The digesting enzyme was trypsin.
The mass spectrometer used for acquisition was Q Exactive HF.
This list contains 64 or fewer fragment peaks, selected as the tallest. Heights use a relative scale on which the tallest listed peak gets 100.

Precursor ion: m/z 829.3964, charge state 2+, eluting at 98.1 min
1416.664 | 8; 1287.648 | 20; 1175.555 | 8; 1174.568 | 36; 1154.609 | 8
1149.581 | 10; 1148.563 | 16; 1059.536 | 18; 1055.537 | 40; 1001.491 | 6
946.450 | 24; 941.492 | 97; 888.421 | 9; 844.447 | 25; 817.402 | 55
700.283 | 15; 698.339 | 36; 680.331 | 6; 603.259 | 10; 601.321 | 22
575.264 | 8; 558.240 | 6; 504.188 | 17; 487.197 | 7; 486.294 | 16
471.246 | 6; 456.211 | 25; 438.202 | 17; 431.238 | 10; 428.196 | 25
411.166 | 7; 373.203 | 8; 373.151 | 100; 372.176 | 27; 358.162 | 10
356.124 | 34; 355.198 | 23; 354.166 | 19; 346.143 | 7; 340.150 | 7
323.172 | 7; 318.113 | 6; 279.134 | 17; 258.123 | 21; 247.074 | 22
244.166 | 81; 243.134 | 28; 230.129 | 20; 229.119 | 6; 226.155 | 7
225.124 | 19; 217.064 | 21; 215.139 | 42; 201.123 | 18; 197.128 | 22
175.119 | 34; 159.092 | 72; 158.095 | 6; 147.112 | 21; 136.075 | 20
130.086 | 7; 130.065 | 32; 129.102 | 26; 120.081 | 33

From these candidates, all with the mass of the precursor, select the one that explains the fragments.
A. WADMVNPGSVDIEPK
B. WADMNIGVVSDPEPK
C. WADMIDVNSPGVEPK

Answer A: WADMVNPGSVDIEPK.

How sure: 0.99
Identified fragments:
- 129.102: y1-H2O+
- 130.086: y1-NH3+
- 147.112: y1+
- 159.092: imm(W)
- 201.123: DI-CO internal
- 215.139: IE-CO internal
- 225.124: IE-H2O internal
- 226.155: y2-H2O+
- 229.119: DI internal
- 230.129: a2+
- 243.134: IE internal
- 244.166: y2+
- 247.074: DM internal
- 258.123: b2+
- 318.113: ADM internal
- 340.150: DIE-H2O internal
- 346.143: DMV internal
- 355.198: y3-H2O+
- 358.162: DIE internal
- 373.151: b3+
- 373.203: y3+
- 456.211: PGSVD internal
- 471.246: y9++
- 486.294: y4+
- 504.188: b4+
- 575.264: a5+
- 601.321: y5+
- 603.259: b5+
- 700.283: b6-NH3+
- 844.447: y8+
- 941.492: y9+
- 1055.537: y10+
- 1154.609: y11+